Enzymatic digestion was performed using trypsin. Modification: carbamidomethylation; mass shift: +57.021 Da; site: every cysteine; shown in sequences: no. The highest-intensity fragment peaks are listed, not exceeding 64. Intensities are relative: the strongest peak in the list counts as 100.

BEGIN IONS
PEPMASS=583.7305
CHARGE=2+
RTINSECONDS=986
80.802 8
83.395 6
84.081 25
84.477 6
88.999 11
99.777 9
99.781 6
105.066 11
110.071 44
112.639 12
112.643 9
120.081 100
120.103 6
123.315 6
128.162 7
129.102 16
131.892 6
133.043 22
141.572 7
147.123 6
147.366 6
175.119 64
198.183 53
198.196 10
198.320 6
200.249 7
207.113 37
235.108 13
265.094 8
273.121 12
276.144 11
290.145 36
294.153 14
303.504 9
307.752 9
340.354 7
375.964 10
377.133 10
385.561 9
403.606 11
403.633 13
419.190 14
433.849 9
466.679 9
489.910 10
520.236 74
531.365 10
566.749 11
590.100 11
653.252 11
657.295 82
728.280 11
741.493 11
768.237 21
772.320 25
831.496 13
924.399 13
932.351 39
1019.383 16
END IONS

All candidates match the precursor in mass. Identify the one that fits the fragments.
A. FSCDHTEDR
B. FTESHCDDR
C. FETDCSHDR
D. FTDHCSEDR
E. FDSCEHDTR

(A)
Matched b and y ion counts: 10 for A, 3 for B, 3 for C, 4 for D and 3 for E.

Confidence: 99%
Fragment annotation: {"y1": 175.119, "y2": 290.145, "y3": 419.190, "y4": 520.236, "y5": 657.295, "y6": 772.320, "y7": 932.351, "y7^2+": 466.679, "y8": 1019.383, "b2": 235.108, "y2-NH3": 273.121, "a2": 207.113, "immonium H": 110.071, "immonium F": 120.081, "immonium C(cam)": 133.043}